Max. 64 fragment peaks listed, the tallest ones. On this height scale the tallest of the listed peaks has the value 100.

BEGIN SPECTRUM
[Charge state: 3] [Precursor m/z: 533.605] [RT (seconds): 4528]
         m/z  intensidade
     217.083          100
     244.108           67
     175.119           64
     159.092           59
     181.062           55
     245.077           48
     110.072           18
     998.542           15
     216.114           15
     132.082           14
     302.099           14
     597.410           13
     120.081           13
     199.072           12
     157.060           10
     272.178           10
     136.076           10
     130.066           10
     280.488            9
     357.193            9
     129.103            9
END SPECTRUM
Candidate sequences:
1. DEGWLAEHM(ox)LLIR, 0.90
Calculated mass: 1597.7923 Da; Explained intensity: 73%; Cleavages seen: 4 of 12; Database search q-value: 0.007; Precursor neutral mass: 1597.793 Da
Interpreted peaks: 175.119 [y1]; 998.542 [y8]; 245.077 [b2]; 302.099 [b3]; 597.410 [y5-CH4SO]; 217.083 [a2]; 216.114 [internal GW-CO]; 244.108 [internal GW]; 357.193 [internal GWL]; 110.072 [immonium H]; 159.092 [immonium W]

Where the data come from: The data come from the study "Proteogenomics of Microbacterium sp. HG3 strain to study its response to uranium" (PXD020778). The specimen is from Microbacterium sp. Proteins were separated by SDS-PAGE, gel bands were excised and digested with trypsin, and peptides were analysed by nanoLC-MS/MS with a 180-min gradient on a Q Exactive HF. Recorded for this sample: strain: HG3. Enzyme used for proteolysis: trypsin. MS/MS acquired on Q Exactive HF.